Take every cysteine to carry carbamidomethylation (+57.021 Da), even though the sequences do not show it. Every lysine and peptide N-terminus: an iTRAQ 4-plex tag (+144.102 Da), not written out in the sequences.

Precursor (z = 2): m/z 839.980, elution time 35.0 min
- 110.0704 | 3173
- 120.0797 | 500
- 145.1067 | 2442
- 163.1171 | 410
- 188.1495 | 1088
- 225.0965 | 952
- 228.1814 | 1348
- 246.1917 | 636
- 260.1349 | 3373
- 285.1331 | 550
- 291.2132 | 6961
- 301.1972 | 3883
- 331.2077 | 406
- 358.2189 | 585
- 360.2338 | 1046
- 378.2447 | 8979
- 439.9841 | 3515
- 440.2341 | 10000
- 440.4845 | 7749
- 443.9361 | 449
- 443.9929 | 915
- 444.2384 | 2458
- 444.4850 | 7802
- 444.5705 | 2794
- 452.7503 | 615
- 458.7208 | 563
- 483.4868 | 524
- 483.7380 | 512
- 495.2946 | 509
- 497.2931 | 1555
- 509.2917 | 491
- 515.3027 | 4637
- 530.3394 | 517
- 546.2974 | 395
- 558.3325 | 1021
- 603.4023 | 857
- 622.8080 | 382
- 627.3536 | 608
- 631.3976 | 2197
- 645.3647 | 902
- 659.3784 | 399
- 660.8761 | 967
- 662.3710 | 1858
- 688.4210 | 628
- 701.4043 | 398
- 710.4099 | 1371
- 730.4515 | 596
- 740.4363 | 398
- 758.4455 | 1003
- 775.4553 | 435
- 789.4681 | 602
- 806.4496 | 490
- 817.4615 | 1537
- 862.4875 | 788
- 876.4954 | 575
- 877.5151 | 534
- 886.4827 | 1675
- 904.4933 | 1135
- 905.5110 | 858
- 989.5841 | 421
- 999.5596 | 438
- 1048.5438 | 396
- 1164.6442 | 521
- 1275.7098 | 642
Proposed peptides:
1. DVKGESLFHSK, 0.99
PTMs: only the fixed ones
Elemental formula: C67[13C]9H123N18[15N]3O21
Calculated mass: 1677.9415 Da
Explained intensity: 53%
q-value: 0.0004
Protein: Epithelial cell adhesion molecule (EPCAM, P16422)
Order taken from the database: none
Peak identities: 378.2447 y2 | 291.2132 y1 | 515.3027 y3 | 260.1349 b1 | 110.0704 Imm-H | 444.2384 b6-NH3^2 | 145.1067 intact tag | 631.3976 b3 | 662.3710 y4 | 886.4827 b6-H2O | 497.2931 y3-H2O | 817.4615 b5 | 710.4099 y10^2 | 904.4933 b6 | 360.2338 y2-H2O | 558.3325 internal VKGE | 660.8761 y9^2 | 225.0965 internal HS | 905.5110 b6 13C | 603.4023 a3 | 862.4875 y6 | 688.4210 b4 | 452.7503 b6^2 | 789.4681 a5 | 876.4954 a6 | 285.1331 internal FH | 1164.6442 b8 | 120.0797 Imm-F | 509.2917 b7^2 | 999.5596 b7-H2O | 775.4553 y5 | 331.2077 a2 | 701.4043 y10-H2O^2 | 1048.5438 y8 | 546.2974 internal KGES

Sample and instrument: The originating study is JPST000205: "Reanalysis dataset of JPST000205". The biological material was derived from Homo sapiens. Recorded for this sample: strain: HCT116; material: cells; health: colorectal cancer; itraq mix: metastatic clone (116, 117) vs non-metastatic parent clone (114, 115). Peptides were produced with trypsin as the protease. Instrument: LTQ Orbitrap Velos.